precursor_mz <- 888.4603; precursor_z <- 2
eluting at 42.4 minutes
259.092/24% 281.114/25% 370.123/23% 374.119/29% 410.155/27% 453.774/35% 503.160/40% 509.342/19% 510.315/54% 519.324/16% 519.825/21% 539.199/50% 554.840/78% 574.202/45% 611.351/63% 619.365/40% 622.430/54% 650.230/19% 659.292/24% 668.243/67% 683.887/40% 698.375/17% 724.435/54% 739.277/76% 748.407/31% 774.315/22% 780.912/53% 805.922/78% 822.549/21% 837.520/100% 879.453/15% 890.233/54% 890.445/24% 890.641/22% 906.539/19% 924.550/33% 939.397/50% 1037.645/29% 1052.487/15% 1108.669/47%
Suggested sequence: NTPKAVLLSLAEEEDF (prob. 0.99)
PTMs: none
Molecular formula: C79H126N18O28
Calculated mass: 1774.8989 Da
Explained intensity: 82%
Cleavages seen: 11 of 15
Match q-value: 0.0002
Organism: Mus musculus
Precursor neutral mass: 1774.906 Da
Peak labels: {"259.092": "internal EE", "281.114": "y2", "374.119": "internal EED", "410.155": "y3", "453.774": "b9-H2O++", "503.160": "internal EEED", "509.342": "internal PKAVL", "510.315": "b10-H2O++", "519.324": "b10++", "539.199": "y4", "554.840": "b11++", "611.351": "b6", "619.365": "b12++", "622.430": "internal PKAVLL", "650.230": "y5-H2O", "668.243": "y5", "683.887": "b13++", "724.435": "b7", "739.277": "y6", "748.407": "b14++", "780.912": "y14++", "805.922": "b15++", "837.520": "b8", "879.453": "precursor-H2O++", "906.539": "b9-H2O", "924.550": "b9", "939.397": "y8", "1037.645": "b10", "1052.487": "y9", "1108.669": "b11"}

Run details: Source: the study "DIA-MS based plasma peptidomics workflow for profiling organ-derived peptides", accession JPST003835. The sample material stems from Mus musculus. The analysis was done without digesting the sample with a protease. The instrument in this experiment was timsTOF HT.